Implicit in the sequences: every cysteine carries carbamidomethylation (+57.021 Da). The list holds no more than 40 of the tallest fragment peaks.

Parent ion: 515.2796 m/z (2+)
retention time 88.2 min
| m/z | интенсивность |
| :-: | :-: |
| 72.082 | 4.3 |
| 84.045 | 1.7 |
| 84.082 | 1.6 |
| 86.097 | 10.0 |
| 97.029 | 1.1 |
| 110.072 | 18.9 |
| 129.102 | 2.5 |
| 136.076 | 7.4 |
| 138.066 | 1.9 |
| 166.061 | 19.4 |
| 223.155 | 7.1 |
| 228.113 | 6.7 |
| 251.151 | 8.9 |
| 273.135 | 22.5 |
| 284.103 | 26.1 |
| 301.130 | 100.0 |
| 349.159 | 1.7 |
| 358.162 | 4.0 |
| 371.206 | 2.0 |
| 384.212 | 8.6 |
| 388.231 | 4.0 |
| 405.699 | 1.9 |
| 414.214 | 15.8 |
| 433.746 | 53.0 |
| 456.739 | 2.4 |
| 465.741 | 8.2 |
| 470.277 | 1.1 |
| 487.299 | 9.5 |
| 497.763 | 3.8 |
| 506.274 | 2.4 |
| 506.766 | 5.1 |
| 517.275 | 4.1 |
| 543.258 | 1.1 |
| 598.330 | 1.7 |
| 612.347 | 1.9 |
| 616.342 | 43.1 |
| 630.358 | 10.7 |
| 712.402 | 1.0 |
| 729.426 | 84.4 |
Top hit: YHIEVNRV
Est. probability: 0.99
PTMs: none; Molecular formula: C46H72N14O13; Intensity explained: 80%; Bonds covered: 6 of 7; Protein match: 116 kDa U5 small nuclear ribonucleoprotein component (EFTUD2, Q15029); Location: 537-544; Observed mass: 1028.545 Da; Stretches of unproven order: N6-R7
Marked peaks: 72.08 (immonium V) | 84.05 (immonium E-H2O) | 86.10 (immonium L/I) | 110.07 (immonium H) | 136.08 (immonium Y) | 223.16 (internal HI-CO) | 251.15 (internal HI) | 273.14 (a2) | 301.13 (b2) | 371.21 (y3-NH3) | 388.23 (y3) | 414.21 (b3) | 433.75 (y7 2+) | 456.74 (b7 2+) | 470.28 (y4-NH3) | 487.30 (y4) | 506.27 (p-H2O 2+) | 506.77 (p-NH3 2+) | 543.26 (b4) | 598.33 (y5-H2O) | 616.34 (y5) | 712.40 (y6-NH3) | 729.43 (y6)

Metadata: Biological source: Homo sapiens. Sample details: material: glioblastoma cell line cells. MS2 fragmentation method: HCD.